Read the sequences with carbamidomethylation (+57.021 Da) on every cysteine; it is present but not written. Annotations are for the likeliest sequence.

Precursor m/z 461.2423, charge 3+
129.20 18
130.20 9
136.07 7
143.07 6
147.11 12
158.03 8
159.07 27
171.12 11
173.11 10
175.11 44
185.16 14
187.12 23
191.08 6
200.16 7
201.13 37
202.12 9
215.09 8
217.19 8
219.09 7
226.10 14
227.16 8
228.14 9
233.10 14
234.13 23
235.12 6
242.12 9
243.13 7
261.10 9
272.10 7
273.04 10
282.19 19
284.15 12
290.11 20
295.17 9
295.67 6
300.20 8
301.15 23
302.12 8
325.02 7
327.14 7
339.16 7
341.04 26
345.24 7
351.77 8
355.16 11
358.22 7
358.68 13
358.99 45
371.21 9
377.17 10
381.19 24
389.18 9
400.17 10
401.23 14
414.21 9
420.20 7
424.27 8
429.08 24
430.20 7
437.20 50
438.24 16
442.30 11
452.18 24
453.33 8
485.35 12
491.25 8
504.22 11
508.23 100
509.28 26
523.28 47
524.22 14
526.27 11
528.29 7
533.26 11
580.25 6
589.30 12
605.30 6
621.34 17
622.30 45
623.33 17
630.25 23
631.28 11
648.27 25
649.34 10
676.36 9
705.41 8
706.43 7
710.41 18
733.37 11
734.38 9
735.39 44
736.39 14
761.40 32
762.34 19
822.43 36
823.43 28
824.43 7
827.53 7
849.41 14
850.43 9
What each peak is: y1 175.11, y2 290.11, y3 437.20, y3^2 219.09, y4 508.23, y5 621.34, y7 849.41, b3 242.12, b5 533.26, b6 648.27, b7 761.40, y1-17 158.03, y2-18 272.10, y3-17 420.20, y4-17 491.25, b6-18 630.25, a4 377.17, b7^2 or y9^3 381.19, immonium Y 136.07, y3 isotope 438.24, y4 isotope 509.28, b6-18 isotope 631.28, b6 isotope 649.34, b7 isotope 762.34, y7 isotope 850.43
Best candidate: SGPYKDILAFDR (prob. 99%)
PTMs: none | Formula: C63H96N16O19 | Precursor error: +0.9 ppm | Explained intensity: 33% | Cleavages seen: 8 of 11 | From protein: Signal peptide peptidase A. Serine peptidase. MEROPS family S49 (Tery_2494, Q111X3) | Protein positions: 133-144 | Taxon: Trichodesmium erythraeum | Residues whose order the peaks leave open: S1-P3, Y4-K5

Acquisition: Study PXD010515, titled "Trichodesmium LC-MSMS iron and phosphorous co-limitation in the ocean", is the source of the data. This sample is of Trichodesmium erythraeum IMS101 origin. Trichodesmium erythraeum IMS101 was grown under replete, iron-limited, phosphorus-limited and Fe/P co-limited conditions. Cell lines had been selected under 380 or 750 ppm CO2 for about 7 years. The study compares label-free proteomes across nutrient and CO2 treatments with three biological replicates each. The sample: strain: IMS101. The proteins had been digested by trypsin. The instrument used was Orbitrap Fusion. Fragment tolerance: 0.5 m/z.